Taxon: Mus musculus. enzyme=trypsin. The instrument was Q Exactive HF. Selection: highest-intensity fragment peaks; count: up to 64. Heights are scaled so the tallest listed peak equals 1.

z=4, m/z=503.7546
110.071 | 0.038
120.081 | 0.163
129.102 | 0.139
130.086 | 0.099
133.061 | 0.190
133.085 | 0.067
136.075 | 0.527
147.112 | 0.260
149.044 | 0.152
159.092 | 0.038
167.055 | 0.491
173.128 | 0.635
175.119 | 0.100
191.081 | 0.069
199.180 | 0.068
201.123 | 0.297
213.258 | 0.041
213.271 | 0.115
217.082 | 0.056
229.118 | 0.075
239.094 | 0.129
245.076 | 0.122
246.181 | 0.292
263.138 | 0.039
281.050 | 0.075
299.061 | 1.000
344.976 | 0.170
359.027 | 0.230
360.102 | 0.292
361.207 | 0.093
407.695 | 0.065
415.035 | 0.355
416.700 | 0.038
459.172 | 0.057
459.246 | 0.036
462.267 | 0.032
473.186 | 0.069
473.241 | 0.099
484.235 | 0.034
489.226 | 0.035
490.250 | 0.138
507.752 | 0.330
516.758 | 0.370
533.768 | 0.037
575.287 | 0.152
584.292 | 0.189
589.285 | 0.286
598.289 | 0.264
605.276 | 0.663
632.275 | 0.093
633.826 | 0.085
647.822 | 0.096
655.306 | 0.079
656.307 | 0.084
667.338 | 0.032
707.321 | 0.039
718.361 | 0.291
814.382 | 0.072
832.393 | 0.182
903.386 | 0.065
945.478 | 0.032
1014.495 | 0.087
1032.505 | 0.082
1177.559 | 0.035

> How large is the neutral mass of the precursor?
Result 2010.989 Da; calc: (m/z − 1.00728) × 4.

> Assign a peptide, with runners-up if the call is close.
SLLDEHHISYVIDEDVK
P(correct): 99%
Alternative assignments: none

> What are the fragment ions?
110.071 is H immonium; 129.102 is y1-H2O+; 130.086 is y1-NH3+; 136.075 is Y immonium; 147.112 is y1+; 173.128 is a2+; 201.123 is b2+; 217.082 is int. DE-CO; 229.118 is int. LD; 245.076 is int. DE; 246.181 is y2+; 263.138 is int. YV; 360.102 is int. DED; 361.207 is y3+; 407.695 is b7-H2O++; 416.700 is b7++; 459.172 is int. DEDV; 473.186 is int. IDED; 473.241 is b8++; 490.250 is y4+; 507.752 is b9-H2O++; 516.758 is b9++; 589.285 is b10-H2O++; 598.289 is b10++; 605.276 is y5+; 647.822 is b11++; 718.361 is y6+; 814.382 is b7-H2O+; 832.393 is b7+; 945.478 is b8+; 1014.495 is b9-H2O+; 1032.505 is b9+; 1177.559 is b10-H2O+

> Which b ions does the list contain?
b2, b7, b8, b9, b10 and b11.